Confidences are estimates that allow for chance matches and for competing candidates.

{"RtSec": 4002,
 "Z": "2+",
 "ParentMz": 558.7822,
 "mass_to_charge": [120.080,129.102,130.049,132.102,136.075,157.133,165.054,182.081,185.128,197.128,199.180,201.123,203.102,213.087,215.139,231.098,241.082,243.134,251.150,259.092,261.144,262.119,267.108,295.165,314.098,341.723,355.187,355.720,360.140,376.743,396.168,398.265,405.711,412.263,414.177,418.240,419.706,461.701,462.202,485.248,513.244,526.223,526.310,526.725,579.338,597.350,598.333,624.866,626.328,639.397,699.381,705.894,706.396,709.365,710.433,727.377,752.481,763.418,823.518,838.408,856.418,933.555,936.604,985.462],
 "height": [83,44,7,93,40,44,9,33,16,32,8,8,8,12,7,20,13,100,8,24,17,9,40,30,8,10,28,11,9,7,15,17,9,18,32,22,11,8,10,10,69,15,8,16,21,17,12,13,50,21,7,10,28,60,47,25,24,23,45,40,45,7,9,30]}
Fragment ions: y(1) (132.102), y(2) (261.144), b(2) (267.108), b(3) (414.177), b(4) (513.244), b(5) (626.328), b(6) (727.377), b(7) (856.418), b(8) (985.462), y(2)-H2O (243.134), b(3)-H2O (396.168), b(6)-H2O (709.365), b(6)-H2O 2+ (355.187), b(7)-H2O (838.408), b(7)-H2O 2+ (419.706), a(4) (485.248), a(5) (598.333), a(6) (699.381), int LT-H2O (197.128), int TE-CO (203.102), int TE-H2O (213.087), int LT (215.139), int TE (231.098), int EE-H2O (241.082), int EE (259.092), int TEE (360.140), imm(F) (120.080)
Best match: HEFVLTEEL, probability 0.99
Matched intensity: 57%

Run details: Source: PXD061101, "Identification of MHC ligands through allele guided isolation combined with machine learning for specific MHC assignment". Sample: Homo sapiens. Sample details: strain: LP-1; material: cell line MHC class I immunopeptides; extract: sequential acetonitrile elution (mix). Digestion: none; peptides measured without protease treatment. The spectra come from Q Exactive, and fragmentation was by HCD.